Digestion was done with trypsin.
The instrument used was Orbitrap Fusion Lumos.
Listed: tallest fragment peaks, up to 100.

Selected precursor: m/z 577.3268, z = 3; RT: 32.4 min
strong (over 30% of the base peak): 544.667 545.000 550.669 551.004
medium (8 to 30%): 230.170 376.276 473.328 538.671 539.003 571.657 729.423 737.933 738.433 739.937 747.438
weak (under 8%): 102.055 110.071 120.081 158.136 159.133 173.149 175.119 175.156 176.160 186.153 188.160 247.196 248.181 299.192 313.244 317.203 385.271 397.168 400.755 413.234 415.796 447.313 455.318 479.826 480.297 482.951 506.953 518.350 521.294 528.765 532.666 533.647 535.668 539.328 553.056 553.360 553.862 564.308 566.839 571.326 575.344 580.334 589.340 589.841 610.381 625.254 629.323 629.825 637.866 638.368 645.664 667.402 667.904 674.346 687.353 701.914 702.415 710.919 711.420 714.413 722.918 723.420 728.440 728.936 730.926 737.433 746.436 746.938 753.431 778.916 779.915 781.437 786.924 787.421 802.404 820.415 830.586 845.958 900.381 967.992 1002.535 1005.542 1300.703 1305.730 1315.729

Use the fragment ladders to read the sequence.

Precursor m/z 577.3268, charge 3+, neutral mass 1728.959 Da.

y ions, from the C-terminus, starting at water plus a proton (19.018):
y1 376.276: +357.258 = K(+229.16)
y2 473.328: +97.052 = P
y3 830.586: +357.258 = K(+229.16)
From the final y ion to the whole peptide (MH+): 899.38 = an unread stretch

Take a proton (1.007) as the start and read the b series from the N-terminus:
b1 397.168: +396.161 = S(+79.97) with the terminal +229.16
b3 625.254: +228.086 = possibly M + P, or N + N (order not shown)
b5 900.381: +275.127 = possibly F + Q (order not shown)
Subtract the last b ion from the whole peptide (MH+, less water): 811.57 = an unread stretch

The steps fix [TMT6plex]-S[Phospho][228.086][275.127]K[TMT6plex]PK[TMT6plex], where a mass stands for residues that they leave open.

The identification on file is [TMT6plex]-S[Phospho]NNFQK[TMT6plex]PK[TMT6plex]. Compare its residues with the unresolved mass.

228.086 = NN (calculated 228.086)
275.127 = FQ (calculated 275.127)
Peptide mass: 1728.953 Da (calculated).

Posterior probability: 99%
Peaks accounted for:
F immonium: 120.081
whole tag: 230.170
y1: 376.276
b1: 397.168
b2-H3PO4: 413.234
y3(2+): 415.796
y2-H2O: 455.318
y2: 473.328
y4(2+): 479.826
precursor-H3PO4(3+): 544.667
y5(2+): 553.360
y5(2+) 13C: 553.862
precursor-H2O(3+): 571.326
b6-H3PO4(2+): 580.334
y6(2+): 610.381
b3: 625.254
b6(2+): 629.323
y7(2+): 667.402
b4-H3PO4: 674.346
b5-H3PO4: 802.404
y3: 830.586
b5: 900.381